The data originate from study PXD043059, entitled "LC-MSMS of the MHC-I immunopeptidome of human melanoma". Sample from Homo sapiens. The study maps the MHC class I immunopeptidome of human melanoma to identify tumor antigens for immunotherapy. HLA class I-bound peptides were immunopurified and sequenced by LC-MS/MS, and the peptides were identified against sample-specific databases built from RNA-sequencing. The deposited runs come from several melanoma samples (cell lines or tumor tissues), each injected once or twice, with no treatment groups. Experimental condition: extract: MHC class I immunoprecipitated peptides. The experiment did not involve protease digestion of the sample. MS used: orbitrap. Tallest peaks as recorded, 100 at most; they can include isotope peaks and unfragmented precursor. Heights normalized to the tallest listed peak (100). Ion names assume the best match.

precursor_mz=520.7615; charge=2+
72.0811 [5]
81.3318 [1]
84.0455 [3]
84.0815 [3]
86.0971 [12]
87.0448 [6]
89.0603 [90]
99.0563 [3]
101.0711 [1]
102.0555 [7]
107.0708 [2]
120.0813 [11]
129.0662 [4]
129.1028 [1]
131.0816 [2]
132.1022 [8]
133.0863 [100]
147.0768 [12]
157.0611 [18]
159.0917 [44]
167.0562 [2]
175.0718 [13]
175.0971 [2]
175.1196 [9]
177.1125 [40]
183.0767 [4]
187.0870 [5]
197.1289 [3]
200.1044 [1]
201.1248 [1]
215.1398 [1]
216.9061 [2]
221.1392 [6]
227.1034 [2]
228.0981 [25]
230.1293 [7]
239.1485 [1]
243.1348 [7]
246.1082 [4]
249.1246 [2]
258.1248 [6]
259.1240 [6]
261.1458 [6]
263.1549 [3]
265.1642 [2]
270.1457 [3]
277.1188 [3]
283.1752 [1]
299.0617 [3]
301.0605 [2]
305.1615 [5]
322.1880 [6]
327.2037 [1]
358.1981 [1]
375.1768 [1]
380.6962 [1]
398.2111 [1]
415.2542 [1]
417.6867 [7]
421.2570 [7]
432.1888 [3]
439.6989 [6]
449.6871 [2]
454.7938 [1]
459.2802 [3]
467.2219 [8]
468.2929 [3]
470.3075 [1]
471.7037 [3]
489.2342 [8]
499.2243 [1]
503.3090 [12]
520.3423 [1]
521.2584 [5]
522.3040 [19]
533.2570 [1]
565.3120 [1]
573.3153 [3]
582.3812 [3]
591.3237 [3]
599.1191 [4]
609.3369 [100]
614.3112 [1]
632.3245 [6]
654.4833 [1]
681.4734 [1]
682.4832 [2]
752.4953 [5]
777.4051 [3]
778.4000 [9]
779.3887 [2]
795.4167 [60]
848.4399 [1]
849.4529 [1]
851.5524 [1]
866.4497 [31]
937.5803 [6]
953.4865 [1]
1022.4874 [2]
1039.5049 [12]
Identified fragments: 72.0811 = Imm-V | 120.0813 = Imm-F | 147.0768 = a2 | 157.0611 = b2-H2O | 159.0917 = Imm-W | 175.0718 = b2 | 175.1196 = y1 | 201.1248 = internal TV | 228.0981 = b3-H2O | 230.1293 = internal AW-CO | 246.1082 = b3 | 258.1248 = internal AW | 305.1615 = y2-NH3 | 322.1880 = y2 | 398.2111 = y6++ | 421.2570 = y3 | 432.1888 = b4 | 591.3237 = y5-H2O | 609.3369 = y5 | 777.4051 = y6-H2O | 795.4167 = y6 | 848.4399 = y7-H2O | 866.4497 = y7 | 953.4865 = y8
Candidate: SSAWSTVFR [0.99]
Elemental formula: C47H69N13O14
Calculated monoisotopic mass: 1039.5087 Da
Bond coverage: 7 of 8
From protein: Solute carrier family 25 member 32 (SLC25A32, Q9H2D1)
Organism: Homo sapiens
Residues the ladder does not order: S5-T6